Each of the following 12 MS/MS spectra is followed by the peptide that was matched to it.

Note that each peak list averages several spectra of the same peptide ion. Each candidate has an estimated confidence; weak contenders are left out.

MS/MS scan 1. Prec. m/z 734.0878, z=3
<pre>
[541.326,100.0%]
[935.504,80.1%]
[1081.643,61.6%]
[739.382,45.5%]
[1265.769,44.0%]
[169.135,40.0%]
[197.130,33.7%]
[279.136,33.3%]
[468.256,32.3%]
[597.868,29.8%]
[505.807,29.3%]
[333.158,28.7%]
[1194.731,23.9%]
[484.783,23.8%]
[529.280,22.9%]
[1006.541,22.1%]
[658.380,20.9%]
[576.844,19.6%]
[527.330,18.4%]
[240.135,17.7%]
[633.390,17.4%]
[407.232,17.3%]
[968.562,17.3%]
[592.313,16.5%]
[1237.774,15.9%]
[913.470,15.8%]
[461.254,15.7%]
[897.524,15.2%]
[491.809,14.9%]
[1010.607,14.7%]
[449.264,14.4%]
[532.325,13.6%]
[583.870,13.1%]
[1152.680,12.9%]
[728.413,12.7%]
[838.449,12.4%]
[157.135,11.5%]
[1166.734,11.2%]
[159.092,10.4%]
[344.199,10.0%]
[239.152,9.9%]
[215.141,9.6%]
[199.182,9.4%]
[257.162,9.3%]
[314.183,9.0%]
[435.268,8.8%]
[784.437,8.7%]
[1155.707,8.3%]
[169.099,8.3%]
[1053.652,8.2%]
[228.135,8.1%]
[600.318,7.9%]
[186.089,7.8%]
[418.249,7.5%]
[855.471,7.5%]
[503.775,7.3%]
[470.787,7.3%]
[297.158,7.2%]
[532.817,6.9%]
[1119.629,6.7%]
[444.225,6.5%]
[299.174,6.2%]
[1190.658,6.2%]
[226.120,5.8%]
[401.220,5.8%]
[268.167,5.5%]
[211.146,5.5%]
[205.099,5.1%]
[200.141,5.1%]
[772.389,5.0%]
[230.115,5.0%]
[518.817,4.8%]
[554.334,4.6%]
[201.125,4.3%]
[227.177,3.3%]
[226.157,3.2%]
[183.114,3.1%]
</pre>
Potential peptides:
  KQLREELLAIAPVFGQKPY	confident, 99%
Labelled peaks:
y2 279.136
y3 407.232
y5 592.313
y6 739.382
y7 838.449
y8 935.504
y8++ 468.256
y9 1006.541
y9++ 503.775
y10 1119.629
y11 1190.658
b2 257.162
b6 784.437
b7 897.524
b7++ 449.264
b8 1010.607
b8++ 505.807
b9 1081.643
b9++ 541.326
b10 1194.731
b10++ 597.868
b11 1265.769
b11++ 633.390
b2-H2O 239.152
b2-NH3 240.135
b9-H2O++ 532.325
b9-NH3++ 532.817
a9 1053.652
a10 1166.734
a11 1237.774
prec-NH3+++ 728.413
internal AP 169.099
internal PV-CO 169.135
internal GQ 186.089
internal PV 197.130
internal LL-CO 199.182
internal FG 205.099
internal KP 226.157
internal LL 227.177
internal APV 268.167
internal GQK 314.183
internal FGQ 333.158
internal PVF 344.199
internal PVFG 401.220
internal FGQK 461.254
internal PVFGQ 529.280

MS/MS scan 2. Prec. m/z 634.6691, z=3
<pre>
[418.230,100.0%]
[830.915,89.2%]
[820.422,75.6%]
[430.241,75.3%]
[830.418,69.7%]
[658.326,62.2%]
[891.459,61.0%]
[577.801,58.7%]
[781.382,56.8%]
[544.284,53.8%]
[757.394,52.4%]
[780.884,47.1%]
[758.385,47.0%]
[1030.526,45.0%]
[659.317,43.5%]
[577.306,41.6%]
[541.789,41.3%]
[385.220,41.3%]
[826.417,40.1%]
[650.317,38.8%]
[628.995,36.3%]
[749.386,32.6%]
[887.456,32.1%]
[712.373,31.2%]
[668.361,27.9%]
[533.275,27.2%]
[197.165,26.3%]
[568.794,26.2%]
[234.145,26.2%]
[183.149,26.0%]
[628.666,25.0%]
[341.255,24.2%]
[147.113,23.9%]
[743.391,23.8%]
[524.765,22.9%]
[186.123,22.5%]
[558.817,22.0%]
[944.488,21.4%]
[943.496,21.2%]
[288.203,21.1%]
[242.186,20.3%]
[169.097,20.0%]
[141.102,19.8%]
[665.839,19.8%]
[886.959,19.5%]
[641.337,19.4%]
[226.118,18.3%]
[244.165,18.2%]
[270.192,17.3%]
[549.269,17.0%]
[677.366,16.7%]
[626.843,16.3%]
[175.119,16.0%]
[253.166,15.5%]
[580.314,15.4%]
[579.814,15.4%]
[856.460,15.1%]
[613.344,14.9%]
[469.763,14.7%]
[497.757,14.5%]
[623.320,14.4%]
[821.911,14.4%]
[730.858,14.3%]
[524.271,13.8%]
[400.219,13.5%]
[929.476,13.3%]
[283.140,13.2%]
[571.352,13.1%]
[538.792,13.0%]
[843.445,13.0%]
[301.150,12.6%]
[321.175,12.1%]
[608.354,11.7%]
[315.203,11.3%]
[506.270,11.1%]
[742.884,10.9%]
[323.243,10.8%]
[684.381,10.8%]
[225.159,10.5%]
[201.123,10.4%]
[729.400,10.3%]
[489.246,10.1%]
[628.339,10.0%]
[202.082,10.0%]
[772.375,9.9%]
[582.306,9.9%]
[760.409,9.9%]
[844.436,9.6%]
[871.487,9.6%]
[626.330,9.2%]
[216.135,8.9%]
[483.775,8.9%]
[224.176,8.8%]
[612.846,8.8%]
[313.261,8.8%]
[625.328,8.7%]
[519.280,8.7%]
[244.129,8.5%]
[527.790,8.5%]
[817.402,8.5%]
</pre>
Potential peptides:
  KIVTEGDKSSVVN[Deamidated]NPTGR	probable, 95%
  KIVTEGDKSSVVNN[Deamidated]PTGR	unlikely, 5%
The doubt is over which residue is modified.
Labelled peaks (top candidate):
y1 175.119
y4 430.241
y5 544.284
y6 659.317
y7 758.385
y9 944.488
y11++ 580.314
y14++ 730.858
y15++ 781.382
y16++ 830.915
y17++ 887.456
b2 242.186
b3 341.255
b5 571.352
b7 743.391
b8 871.487
y15-H2O++ 772.375
y16-H2O++ 821.911
b2-H2O 224.176
b2-NH3 225.159
b3-H2O 323.243
b12-H2O++ 613.344
a3 313.261
prec-H2O+++ 628.666
prec-NH3+++ 628.995
internal GDK 301.150

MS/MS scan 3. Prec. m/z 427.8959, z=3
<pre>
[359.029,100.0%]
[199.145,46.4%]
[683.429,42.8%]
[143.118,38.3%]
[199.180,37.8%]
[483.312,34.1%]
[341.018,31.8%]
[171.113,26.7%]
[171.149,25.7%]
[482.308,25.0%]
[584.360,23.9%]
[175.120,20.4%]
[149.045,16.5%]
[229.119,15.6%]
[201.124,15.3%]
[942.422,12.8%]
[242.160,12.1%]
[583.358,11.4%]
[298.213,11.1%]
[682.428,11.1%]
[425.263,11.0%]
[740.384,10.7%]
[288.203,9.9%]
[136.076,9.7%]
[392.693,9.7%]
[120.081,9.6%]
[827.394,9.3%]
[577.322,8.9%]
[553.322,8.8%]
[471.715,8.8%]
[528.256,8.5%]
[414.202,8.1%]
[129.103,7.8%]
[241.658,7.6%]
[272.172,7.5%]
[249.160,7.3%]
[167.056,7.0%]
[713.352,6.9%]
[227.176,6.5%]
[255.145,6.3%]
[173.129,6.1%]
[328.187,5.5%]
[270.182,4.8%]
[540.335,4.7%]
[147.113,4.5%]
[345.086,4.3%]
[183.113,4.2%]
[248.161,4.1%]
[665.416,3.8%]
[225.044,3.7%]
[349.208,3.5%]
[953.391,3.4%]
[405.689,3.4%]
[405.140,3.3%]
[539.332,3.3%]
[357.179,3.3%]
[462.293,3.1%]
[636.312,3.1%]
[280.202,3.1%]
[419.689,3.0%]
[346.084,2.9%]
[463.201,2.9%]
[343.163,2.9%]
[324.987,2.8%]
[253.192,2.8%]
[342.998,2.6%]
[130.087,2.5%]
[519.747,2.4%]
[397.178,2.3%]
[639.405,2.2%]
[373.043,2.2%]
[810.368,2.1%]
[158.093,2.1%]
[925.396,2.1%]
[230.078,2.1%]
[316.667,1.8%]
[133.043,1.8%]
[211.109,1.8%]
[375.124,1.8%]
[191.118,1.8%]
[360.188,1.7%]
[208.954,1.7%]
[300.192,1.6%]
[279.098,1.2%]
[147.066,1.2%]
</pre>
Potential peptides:
  LILDNC[Carbamidomethyl]QHIR	confident, 99%
Labelled peaks:
y1 175.120
y2 288.203
y3 425.263
y4 553.322
y5 713.352
y5++ 357.179
y6 827.394
y6++ 414.202
y7 942.422
y7++ 471.715
y8++ 528.256
b2 227.176
y1-NH3 158.093
y6-NH3 810.368
y6-NH3++ 405.689
y7-NH3 925.396
y7-NH3++ 463.201
y8-NH3++ 519.747
a2 199.180
Imm-C(cam) 133.043

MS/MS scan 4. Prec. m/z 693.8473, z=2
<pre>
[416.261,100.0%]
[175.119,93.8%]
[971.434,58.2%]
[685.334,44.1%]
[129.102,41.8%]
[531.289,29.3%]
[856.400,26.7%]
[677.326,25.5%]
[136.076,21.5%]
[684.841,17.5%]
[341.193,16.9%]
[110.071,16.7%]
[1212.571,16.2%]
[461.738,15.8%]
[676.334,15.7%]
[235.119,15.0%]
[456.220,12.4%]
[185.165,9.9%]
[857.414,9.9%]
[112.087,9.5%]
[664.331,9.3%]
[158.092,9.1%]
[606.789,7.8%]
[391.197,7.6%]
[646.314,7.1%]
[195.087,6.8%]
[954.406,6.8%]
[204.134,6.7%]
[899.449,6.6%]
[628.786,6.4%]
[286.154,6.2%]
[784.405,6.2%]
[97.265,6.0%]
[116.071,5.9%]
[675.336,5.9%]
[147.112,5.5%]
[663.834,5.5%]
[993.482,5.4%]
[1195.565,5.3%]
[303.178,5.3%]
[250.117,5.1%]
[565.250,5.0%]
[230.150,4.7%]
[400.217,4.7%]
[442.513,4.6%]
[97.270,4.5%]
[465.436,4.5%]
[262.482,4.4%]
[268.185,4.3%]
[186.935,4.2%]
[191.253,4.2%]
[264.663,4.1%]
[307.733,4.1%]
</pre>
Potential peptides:
  LGYGGHRDDLQR	confident, 99%
Labelled peaks:
y1 175.119
y2 303.178
y3 416.261
y4 531.289
y5 646.314
b4 391.197
b8 856.400
b9 971.434
b11 1212.571
b11++ 606.789
y1-NH3 158.092
y2-NH3 286.154
y6-H2O 784.405
y11-NH3++ 628.786
b9-NH3 954.406
prec-H2O++ 684.841
prec-NH3++ 685.334
internal GH 195.087
Imm-H 110.071
Imm-R-NH3 112.087
Imm-Y 136.076
b8 13C 857.414

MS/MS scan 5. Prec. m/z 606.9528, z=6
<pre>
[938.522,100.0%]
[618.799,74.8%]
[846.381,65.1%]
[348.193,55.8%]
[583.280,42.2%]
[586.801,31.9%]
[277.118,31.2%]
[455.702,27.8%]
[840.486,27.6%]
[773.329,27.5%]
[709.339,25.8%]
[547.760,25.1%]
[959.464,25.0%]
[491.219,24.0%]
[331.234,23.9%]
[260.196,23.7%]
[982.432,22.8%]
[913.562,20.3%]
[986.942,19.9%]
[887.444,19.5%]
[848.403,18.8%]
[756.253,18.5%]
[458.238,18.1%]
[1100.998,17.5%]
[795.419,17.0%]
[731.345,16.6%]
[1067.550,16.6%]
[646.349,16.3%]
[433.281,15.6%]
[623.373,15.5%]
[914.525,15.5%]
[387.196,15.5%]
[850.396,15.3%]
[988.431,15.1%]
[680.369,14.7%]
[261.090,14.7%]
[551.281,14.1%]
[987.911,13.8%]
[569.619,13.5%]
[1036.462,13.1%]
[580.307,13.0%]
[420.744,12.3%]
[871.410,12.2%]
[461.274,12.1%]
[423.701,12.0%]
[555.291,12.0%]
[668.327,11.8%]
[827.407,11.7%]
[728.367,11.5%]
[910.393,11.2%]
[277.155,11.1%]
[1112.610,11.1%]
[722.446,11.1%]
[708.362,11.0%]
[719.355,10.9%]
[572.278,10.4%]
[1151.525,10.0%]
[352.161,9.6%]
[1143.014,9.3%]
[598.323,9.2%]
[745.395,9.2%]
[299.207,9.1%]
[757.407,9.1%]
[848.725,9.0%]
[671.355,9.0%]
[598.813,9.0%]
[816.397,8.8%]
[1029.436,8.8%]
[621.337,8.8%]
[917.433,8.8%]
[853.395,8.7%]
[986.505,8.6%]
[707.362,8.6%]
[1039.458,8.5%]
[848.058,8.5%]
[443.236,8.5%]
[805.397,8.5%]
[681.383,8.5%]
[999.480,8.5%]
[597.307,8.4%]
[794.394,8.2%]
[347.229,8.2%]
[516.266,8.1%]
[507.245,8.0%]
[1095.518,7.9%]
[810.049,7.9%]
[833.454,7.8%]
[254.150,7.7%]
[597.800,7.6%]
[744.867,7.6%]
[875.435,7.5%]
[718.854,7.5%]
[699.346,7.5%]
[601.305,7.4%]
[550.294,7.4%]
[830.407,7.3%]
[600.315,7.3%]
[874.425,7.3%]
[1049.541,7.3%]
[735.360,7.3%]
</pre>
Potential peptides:
  LIDVHC[Carbamidomethyl]DEIDDEQSRFVETVAALAHHEGM[Oxidation]GAR	probable, 90%
Labelled peaks:
y5 507.245
y7 773.329
y8 910.393
y8++ 455.702
y9++ 491.219
y10++ 547.760
y11++ 583.280
y12++ 618.799
y13++ 668.327
y14++ 718.854
y20+++ 728.367
y23+++ 848.058
b7 853.395
b8 982.432
b9 1095.518
b16++ 986.942
b17++ 1036.462
b18++ 1100.998
b19++ 1151.525
b22+++ 848.403
y5-CH4SO 443.236
y6-CH4SO 572.278
y7-CH4SO 709.339
y8-CH4SO++ 423.701
y9-CH4SO 917.433
y11-CH4SO++ 551.281
y12-CH4SO++ 586.801
b19-NH3++ 1143.014
internal DVH 352.161
y14++ 13C 719.355
b22+++ 13C 848.725

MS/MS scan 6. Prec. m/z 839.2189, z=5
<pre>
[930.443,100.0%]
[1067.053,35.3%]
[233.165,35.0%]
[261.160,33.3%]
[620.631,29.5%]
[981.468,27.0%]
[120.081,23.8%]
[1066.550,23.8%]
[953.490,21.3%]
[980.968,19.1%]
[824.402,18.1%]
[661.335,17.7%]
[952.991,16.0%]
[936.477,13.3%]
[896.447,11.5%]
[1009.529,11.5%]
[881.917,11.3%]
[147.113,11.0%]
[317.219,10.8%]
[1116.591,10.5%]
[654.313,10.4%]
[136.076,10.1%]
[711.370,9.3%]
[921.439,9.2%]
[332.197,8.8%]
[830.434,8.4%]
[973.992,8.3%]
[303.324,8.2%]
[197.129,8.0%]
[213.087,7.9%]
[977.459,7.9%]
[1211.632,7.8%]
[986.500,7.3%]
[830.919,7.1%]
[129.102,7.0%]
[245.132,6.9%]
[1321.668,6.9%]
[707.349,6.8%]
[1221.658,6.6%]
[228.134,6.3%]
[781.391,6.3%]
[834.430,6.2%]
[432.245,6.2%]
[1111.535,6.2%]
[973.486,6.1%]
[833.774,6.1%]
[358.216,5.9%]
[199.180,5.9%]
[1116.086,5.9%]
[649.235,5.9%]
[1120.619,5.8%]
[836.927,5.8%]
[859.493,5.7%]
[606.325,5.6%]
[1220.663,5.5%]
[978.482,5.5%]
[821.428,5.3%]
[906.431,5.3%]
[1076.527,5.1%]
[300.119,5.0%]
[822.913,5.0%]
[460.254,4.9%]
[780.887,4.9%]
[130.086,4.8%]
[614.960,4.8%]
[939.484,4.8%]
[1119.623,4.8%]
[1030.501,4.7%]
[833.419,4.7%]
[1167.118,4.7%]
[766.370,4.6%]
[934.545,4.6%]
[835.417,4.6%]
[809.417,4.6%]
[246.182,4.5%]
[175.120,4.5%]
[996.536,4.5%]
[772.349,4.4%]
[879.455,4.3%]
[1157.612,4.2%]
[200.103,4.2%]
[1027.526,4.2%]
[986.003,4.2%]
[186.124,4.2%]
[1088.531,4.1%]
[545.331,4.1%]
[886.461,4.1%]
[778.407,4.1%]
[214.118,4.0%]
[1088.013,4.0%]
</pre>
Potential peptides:
  LFAQGTSLDLSHPHVMGILN[Deamidated]VTPDSFSDGGTHNSLIDAVK	confident, 99%
Labelled peaks:
y1 147.113
y2 246.182
y3 317.219
y4 432.245
y5 545.331
y8 859.493
y12 1211.632
y12++ 606.325
y14++ 707.349
y15++ 780.887
y16++ 824.402
y17++ 881.917
y18++ 930.443
y18+++ 620.631
y19++ 980.968
y19+++ 654.313
y20++ 1030.501
y21++ 1088.013
b2 261.160
b3 332.197
b4 460.254
b17++ 896.447
b18++ 952.991
b19++ 1009.529
b20++ 1067.053
b22+++ 778.407
y1-H2O 129.102
y1-NH3 130.086
y18-H2O++ 921.439
a2 233.165
internal AQ 200.103
internal PD 213.087
internal PDS 300.119
Imm-F 120.081
y15++ 13C 781.391
b18++ 13C 953.490
y19++ 13C 981.468
y21++ 13C 1088.531

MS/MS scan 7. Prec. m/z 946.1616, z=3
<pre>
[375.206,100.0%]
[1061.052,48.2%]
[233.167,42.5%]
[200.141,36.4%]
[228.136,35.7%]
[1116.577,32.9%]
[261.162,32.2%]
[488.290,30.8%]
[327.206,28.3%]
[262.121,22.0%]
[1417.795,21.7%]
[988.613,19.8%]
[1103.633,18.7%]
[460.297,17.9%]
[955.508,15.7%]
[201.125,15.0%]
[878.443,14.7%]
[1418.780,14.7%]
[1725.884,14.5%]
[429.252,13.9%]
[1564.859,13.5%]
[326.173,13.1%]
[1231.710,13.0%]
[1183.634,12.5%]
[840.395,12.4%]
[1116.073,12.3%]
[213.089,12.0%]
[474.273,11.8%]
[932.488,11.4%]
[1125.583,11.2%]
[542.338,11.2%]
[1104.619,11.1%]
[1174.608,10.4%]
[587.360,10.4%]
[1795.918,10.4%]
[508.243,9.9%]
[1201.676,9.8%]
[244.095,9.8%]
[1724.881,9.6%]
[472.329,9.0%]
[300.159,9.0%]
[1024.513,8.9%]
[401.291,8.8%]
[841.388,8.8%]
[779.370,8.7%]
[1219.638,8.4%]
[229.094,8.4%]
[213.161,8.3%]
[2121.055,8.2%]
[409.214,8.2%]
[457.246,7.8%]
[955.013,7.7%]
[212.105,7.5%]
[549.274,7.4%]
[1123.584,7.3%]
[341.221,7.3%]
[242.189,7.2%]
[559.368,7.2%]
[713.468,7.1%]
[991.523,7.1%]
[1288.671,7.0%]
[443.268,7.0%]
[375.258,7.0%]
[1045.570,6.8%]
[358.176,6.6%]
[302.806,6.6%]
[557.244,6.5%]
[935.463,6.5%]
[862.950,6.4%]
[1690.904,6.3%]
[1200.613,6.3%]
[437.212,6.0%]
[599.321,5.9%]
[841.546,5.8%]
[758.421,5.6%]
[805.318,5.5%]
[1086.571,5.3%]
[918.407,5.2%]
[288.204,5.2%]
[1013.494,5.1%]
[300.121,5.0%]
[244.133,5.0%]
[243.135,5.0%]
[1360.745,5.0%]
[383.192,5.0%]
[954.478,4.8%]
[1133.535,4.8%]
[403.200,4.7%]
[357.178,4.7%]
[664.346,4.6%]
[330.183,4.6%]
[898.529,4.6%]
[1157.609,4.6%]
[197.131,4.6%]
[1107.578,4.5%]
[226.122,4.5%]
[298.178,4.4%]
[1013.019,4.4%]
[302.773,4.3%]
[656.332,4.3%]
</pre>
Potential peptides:
  LFNLVQ[Deamidated]PDIAC[Carbamidomethyl]FGEKDFQQLALIR	probable, 95%
Labelled peaks:
y2 288.204
y3 401.291
y4 472.329
y6 713.468
y7 841.546
y8 988.613
y9 1103.633
y10 1231.710
y11 1360.745
y12 1417.795
y13 1564.859
y14 1724.881
y14++ 862.950
y15 1795.918
y16++ 955.013
y18 2121.055
y18++ 1061.052
y19++ 1125.583
y22++ 1288.671
b2 261.162
b3 375.206
b4 488.290
b5 587.360
y19-H2O++ 1116.577
b3-NH3 358.176
a2 233.167
a4 460.297
a5 559.368
internal NL-CO 200.141
internal PD 213.089
internal LV 213.161
internal NL 228.136
internal KD 244.133
internal FN 262.121
internal DIA 300.159
internal VQ[Deamidated]P 326.173
internal NLV 327.206
internal FNLV 474.273
internal PDIAC[Carbamidomethyl] 557.244
y16++ 13C 955.508
y9 13C 1104.619
y12 13C 1418.780
y14 13C 1725.884

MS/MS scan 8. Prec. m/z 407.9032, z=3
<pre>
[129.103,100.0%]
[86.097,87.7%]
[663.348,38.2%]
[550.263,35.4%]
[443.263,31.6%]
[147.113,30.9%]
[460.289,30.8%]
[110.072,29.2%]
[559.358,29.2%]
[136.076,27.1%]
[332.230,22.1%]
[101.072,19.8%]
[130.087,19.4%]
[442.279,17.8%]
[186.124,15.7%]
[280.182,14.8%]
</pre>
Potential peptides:
  KYGSGGLVQGKK	probable, 90%
Labelled peaks:
y1 147.113
y3 332.230
y4 460.289
y5 559.358
y5++ 280.182
b6 550.263
b7 663.348
y1-H2O 129.103
y1-NH3 130.087
y4-H2O 442.279
y4-NH3 443.263
internal GK 186.124
Imm-L/I 86.097
Imm-Q 101.072
Imm-Y 136.076

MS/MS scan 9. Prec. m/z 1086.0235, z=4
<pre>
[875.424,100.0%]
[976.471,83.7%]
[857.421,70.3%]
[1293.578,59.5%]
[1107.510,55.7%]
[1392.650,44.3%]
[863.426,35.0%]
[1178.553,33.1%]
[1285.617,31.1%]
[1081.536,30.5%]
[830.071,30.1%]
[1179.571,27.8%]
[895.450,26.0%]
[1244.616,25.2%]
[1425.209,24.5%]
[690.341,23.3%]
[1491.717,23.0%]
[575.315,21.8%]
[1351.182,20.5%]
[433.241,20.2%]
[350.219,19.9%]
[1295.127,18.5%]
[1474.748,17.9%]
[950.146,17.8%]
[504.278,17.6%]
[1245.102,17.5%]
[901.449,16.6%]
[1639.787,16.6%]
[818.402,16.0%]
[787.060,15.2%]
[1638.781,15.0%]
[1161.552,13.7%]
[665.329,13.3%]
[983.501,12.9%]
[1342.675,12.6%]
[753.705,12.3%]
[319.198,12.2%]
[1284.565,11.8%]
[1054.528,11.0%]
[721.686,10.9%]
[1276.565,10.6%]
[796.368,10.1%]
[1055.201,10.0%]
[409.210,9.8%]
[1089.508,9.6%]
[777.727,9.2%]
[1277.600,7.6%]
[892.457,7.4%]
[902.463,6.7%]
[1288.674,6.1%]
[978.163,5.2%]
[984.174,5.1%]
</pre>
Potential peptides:
  LHVDEAMMDEIKQ[Deamidated]VHASIN[Deamidated]PVETLFVVDAMTGQDAANTAK	confident, 99%
Labelled peaks:
y3 319.198
y4 433.241
y5 504.278
y6 575.315
y7 690.341
y8 818.402
y9 875.424
y10 976.471
y11 1107.510
y12 1178.553
y13 1293.578
y14 1392.650
y15 1491.717
y16 1638.781
b3 350.219
b6 665.329
b7 796.368
b11 1284.565
b22++ 1245.102
y9-H2O 857.421
y12 13C 1179.571
y16 13C 1639.787

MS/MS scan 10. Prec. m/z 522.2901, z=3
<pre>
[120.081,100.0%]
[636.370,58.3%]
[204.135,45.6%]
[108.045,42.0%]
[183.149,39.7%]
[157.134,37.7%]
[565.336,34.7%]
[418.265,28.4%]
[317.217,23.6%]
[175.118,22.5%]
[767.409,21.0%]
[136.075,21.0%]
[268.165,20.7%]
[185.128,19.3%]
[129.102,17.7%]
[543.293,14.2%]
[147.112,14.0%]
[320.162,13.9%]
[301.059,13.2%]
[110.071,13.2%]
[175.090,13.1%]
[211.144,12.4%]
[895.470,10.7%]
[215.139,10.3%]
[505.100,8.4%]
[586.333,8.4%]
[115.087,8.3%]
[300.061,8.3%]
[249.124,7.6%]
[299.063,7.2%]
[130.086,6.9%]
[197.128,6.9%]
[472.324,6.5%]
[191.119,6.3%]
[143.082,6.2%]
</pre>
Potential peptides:
  LAPIGAFGAMAFTIGK	confident, 99%
Labelled peaks:
y1 147.112
y2 204.135
y3 317.217
y4 418.265
y5 565.336
y6 636.370
y7 767.409
y9 895.470
b2 185.128
y1-H2O 129.102
y1-NH3 130.086
a2 157.134
internal PI-CO 183.149
internal TI-H2O 197.128
internal PI 211.144
internal TI 215.139
internal FT 249.124
internal PIG 268.165
internal AFT 320.162
internal PIGAFG 543.293
Imm-F 120.081

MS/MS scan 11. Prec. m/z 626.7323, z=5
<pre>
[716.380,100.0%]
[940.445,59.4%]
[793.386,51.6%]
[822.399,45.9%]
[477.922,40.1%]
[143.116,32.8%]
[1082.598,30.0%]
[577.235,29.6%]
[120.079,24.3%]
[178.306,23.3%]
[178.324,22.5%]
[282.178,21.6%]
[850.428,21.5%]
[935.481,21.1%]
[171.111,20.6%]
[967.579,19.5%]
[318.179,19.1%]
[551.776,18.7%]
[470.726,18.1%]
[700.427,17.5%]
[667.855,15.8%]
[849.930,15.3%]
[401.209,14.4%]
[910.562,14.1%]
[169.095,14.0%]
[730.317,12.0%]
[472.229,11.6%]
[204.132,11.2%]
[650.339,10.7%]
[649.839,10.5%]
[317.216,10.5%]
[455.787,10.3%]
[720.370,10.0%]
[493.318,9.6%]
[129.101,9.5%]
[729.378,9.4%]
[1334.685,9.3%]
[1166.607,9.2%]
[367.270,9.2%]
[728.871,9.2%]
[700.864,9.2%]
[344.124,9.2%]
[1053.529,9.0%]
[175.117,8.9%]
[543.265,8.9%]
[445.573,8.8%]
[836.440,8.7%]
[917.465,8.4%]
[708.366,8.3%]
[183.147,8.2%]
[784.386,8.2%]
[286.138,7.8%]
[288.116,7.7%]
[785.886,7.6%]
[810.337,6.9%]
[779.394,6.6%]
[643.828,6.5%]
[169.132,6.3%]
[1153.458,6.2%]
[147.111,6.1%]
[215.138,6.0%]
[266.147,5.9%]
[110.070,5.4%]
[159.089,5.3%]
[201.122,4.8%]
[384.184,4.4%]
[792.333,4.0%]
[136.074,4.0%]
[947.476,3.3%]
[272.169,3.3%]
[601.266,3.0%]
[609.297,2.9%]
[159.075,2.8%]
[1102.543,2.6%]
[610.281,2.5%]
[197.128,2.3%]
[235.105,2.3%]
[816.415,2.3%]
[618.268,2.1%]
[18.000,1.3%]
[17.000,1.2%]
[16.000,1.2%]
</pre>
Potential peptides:
  KKEGMELTQGPVTGELPPALLPIEEHGMK	confident, 99%
Labelled peaks:
y1 147.111
y4 472.229
y5 601.266
y6 730.317
y8 940.445
y8++ 470.726
y9 1053.529
y10 1166.607
y12 1334.685
y12++ 667.855
y12+++ 445.573
y13++ 716.380
y13+++ 477.922
b2++ 129.101
b7 816.415
b8 917.465
b10 1102.543
b10++ 551.776
b12++ 649.839
b14++ 728.871
b15++ 793.386
b16++ 849.930
b10-NH3++ 543.265
b15-H2O++ 784.386
internal TG 159.075
internal PA 169.095
internal PV-CO 169.132
internal PV 197.128
internal VT 201.122
internal LT 215.138
internal PPA 266.147
internal PAL 282.178
internal TGE 288.116
internal TQGP 384.184
Imm-H 110.070
b12++ 13C 650.339
b14++ 13C 729.378
b16++ 13C 850.428

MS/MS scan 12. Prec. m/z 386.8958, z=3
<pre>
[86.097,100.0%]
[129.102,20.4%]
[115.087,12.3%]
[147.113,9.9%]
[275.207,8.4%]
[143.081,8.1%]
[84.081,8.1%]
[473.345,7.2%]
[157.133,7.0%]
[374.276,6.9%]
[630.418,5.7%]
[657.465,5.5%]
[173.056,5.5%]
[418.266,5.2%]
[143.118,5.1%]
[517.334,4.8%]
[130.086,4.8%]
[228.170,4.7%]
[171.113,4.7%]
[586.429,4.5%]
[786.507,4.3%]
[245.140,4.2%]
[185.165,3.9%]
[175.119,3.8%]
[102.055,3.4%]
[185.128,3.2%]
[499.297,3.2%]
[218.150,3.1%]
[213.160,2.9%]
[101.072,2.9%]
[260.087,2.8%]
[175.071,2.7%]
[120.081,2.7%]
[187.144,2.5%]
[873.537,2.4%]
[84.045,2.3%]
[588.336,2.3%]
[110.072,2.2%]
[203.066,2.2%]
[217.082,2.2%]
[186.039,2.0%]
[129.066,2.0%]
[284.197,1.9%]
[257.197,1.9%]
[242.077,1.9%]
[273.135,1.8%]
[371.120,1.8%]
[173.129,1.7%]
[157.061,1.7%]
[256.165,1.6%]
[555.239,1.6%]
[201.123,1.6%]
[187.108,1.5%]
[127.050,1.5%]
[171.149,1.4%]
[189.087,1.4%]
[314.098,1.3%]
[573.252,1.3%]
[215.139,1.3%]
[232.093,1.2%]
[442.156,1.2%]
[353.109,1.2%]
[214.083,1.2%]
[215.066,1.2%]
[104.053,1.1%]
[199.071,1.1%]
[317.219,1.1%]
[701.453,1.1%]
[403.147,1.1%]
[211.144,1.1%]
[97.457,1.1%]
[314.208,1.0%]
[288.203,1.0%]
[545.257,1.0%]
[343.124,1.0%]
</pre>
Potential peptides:
  LGN[Deamidated]SEALVVKK	confident, 99%
Labelled peaks:
y1 147.113
y2 275.207
y3 374.276
y4 473.345
y5 586.429
y6 657.465
y7 786.507
y8 873.537
b2 171.113
b6 573.252
y1-H2O 129.102
y1-NH3 130.086
y2-H2O 257.197
b6-H2O 555.239
a2 143.118
a6 545.257
internal AL-CO 157.133
internal GN[Deamidated] 173.056
internal N[Deamidated]S-CO 175.071
internal AL 185.128
internal LV-CO 185.165
internal SE-CO 189.087
internal SE-H2O 199.071
internal N[Deamidated]S 203.066
internal LV 213.160
internal SE 217.082
internal VK 228.170
internal GN[Deamidated]S-H2O 242.077
internal GN[Deamidated]S 260.087
internal ALV 284.197
internal N[Deamidated]SEA 403.147
Imm-E-H2O 84.045
Imm-K-NH3 84.081
Imm-L/I 86.097
Imm-E 102.055

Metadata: Material from Escherichia coli was analysed. Precursor fragmentation: HCD.